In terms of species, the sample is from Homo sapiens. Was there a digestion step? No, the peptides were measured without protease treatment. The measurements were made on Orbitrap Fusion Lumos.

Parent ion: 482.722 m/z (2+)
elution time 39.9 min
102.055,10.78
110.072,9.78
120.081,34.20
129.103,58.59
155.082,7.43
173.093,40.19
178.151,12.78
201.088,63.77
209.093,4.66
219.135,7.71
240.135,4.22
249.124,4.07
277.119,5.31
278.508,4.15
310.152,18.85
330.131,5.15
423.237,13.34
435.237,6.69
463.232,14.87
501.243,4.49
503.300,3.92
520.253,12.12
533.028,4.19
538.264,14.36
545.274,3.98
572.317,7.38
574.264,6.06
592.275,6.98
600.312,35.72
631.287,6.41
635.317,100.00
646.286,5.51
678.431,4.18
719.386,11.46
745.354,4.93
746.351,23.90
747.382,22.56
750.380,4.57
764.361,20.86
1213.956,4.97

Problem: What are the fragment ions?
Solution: 173.09 = y2 +GP; 310.15 = y3 +H; 423.24 = y4 +L; 538.26 = y5 +D; 635.32 = y6 +P; 764.36 = y7 +E; 201.09 = b2 +AE; 330.13 = b3 +E; 155.08 = y2-H2O; 520.25 = y5-H2O; 746.35 = y7-H2O; 463.23 = int(PDLH); 102.06 = Imm-E; 110.07 = Imm-H

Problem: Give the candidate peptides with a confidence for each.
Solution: {"AEEPDLHGP": "near certain, 99%"}